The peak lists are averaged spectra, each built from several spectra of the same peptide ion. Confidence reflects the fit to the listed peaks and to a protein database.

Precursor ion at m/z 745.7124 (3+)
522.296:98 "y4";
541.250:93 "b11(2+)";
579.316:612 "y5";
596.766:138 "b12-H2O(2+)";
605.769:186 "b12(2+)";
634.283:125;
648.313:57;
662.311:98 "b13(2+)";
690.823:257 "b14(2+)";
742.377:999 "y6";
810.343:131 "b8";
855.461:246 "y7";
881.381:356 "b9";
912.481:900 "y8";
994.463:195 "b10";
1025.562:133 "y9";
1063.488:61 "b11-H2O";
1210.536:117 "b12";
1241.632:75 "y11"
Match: GGVC[Carbamidomethyl]HEGLAISELGIYGAYLR (prob. 0.99)
PTMs: carbamidomethylation on C4; Explained intensity: 96%; Bonds covered: 10 of 20

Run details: This one is from Zea mays. Fragmentation used: CID.